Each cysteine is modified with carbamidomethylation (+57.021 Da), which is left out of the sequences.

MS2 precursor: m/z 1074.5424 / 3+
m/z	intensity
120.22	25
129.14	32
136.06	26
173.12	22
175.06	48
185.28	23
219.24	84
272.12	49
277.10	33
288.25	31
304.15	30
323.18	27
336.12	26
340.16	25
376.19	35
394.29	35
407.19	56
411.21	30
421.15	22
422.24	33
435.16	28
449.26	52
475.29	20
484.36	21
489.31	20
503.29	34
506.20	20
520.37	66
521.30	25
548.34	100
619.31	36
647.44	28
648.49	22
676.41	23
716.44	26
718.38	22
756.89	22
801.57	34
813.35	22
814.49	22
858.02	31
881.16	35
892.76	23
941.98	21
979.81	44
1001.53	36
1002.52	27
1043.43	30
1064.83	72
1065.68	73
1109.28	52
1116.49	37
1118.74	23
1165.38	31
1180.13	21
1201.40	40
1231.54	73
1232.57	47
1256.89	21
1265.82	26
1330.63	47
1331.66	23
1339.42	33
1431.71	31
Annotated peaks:
ion	m/z
y1	175.06
y3	411.21
y9	1118.74
y15++	881.16
y19++	1064.83
y24+++	892.76
b3	304.15
b13	1265.82
b7-H2O	676.41
a2	219.24
imm. F	120.22
Ranking:
#1 FVGAATFEALSGNPVHTGVFTDVHEVQHVR: very likely, 90%
Mods: none
Theoretical neutral mass: 3220.6054 Da
Explained intensity: 19%
Cleavages seen: 8 of 29
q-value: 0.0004
Source protein: Coenzyme A biosynthesis bifunctional protein CoaBC (coaBC, A0QWT2)
Protein positions: 45-74
Taxon: Mycolicibacterium smegmatis
Residues whose order the peaks leave open: F1-G3, A4-T6, F7-S11, G12-N13, P14-V15, H16-T21, D22-Q27, H28-V29

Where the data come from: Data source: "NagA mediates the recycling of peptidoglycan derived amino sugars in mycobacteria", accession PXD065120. Organism(s): Mycolicibacterium smegmatis. Sample details: material: whole cells; medium: Middlebrook 7H9; time: mid-exponential phase (OD600 0.8); genotype: wild type. Proteins were cut into peptides with trypsin. The spectra were recorded on Orbitrap Fusion. MS2 resolution: low (0.5 m/z tolerance).